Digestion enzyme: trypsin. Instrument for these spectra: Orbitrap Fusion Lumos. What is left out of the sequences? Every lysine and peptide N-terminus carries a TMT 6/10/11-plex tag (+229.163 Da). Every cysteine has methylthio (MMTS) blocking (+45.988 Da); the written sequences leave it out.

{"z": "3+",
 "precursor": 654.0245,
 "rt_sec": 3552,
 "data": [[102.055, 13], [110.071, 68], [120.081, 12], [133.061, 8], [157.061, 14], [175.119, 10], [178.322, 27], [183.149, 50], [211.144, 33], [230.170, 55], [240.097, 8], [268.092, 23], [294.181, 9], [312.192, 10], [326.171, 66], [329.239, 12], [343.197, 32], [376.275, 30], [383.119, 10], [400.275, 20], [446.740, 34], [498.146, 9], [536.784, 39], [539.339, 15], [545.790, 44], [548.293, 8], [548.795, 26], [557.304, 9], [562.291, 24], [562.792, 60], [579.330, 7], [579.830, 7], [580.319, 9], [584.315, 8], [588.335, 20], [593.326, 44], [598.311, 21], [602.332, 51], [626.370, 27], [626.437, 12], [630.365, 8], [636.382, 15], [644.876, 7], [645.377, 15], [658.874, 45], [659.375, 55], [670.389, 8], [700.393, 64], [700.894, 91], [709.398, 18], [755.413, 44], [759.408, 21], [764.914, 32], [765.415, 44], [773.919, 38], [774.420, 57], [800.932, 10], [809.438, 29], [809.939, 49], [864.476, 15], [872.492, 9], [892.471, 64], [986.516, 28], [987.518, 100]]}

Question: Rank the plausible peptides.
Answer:
#1 VAPEEHPTLLTEAPLN (very strong, 99%)

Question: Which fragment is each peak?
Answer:
133.061	y1
343.197	y3
329.239	b1
400.275	b2
626.370	b4
755.413	b5
892.471	b6
446.740	b6^2
545.790	b8^2
602.332	b9^2
658.874	b10^2
709.398	b11^2
773.919	b12^2
809.438	b13^2
326.171	y3-NH3
536.784	b8-H2O^2
593.326	b9-H2O^2
700.393	b11-H2O^2
764.914	b12-H2O^2
864.476	a6
183.149	PL-CO internal
211.144	PL internal
294.181	PTL-H2O internal
312.192	PTL internal
102.055	E immonium
110.071	H immonium
230.170	whole tag
659.375	b10^2 13C
700.894	b11-H2O^2 13C
765.415	b12-H2O^2 13C
774.420	b12^2 13C
809.939	b13^2 13C

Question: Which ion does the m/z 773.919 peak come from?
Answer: The ion observed at m/z 773.919 is b12^2. It represents the first 12 residues (VAPEEHPTLLTE), charge 2+.

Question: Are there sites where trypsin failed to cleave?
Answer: It has none.